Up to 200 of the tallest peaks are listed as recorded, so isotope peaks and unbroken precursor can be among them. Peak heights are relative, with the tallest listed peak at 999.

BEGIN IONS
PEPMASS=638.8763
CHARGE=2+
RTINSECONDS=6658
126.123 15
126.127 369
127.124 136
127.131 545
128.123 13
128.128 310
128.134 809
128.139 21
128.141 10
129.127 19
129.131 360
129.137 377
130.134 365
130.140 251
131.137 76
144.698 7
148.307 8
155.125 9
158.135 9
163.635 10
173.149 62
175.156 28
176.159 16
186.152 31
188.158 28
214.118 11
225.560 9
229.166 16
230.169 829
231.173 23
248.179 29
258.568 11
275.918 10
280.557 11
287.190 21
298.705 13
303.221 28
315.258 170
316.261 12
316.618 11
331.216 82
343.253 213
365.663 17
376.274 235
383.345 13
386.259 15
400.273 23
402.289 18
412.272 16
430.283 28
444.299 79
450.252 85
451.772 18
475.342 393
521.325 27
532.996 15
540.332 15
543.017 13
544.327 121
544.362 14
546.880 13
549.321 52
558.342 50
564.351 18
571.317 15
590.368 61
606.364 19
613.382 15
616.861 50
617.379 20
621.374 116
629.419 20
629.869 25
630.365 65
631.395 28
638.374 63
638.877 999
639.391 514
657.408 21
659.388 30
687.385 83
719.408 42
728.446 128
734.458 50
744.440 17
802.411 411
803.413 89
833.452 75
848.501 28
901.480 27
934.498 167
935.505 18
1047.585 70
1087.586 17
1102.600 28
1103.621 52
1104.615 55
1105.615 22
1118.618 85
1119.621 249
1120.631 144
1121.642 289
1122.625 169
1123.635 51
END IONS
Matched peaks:
m/z 376.274: y1 +K[+229.1629]
m/z 475.342: y2 +V
m/z 590.368: y3 +D
m/z 719.408: y4 +E
m/z 833.452: y5 +N
m/z 934.498: y6 +T
m/z 343.253: b1 +[+229.1629]-L
m/z 444.299: b2 +T
m/z 558.342: b3 +N
m/z 687.385: b4 +E
m/z 802.411: b5 +D
m/z 901.480: b6 +V
m/z 540.332: b3-H2O
m/z 315.258: a1
m/z 659.388: a4
m/z 629.869: precursor-H2O++
m/z 630.365: precursor-NH3++
m/z 638.877: precursor++
m/z 230.169: tag ion
m/z 126.123: reporter ion
m/z 126.127: reporter ion
m/z 127.124: reporter ion
m/z 127.131: reporter ion
m/z 128.123: reporter ion
m/z 128.128: reporter ion
m/z 128.134: reporter ion
m/z 128.139: reporter ion
m/z 128.141: reporter ion
m/z 129.127: reporter ion
m/z 129.131: reporter ion
m/z 129.137: reporter ion
m/z 130.134: reporter ion
m/z 130.140: reporter ion
m/z 131.137: reporter ion
m/z 231.173: tag ion isotope
m/z 316.261: a1 isotope
m/z 803.413: b5 isotope
m/z 935.505: y6 isotope
Best candidate: [+229.1629]-LTNEDVK[+229.1629] - high, 99%
Modifications: a TMT 6/10/11-plex tag on the N-terminus and a TMT 6/10/11-plex tag on K7; Chemical formula: C50[13C]8H99N11[15N]2O18; Explained intensity: 70%; Cleavages seen: 6 of 6

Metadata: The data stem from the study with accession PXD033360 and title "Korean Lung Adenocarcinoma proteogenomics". Sample species: Homo sapiens. Conditions of this sample: material: lung tissue; clinical group: never-smoker lung adenocarcinoma without EGFR or ALK alteration; extract: tryptic peptides, high-pH reversed-phase fraction, global proteome; fraction: 12. Enzymatic digestion was performed using trypsin. Spectra from Q Exactive, fragmentation method HCD.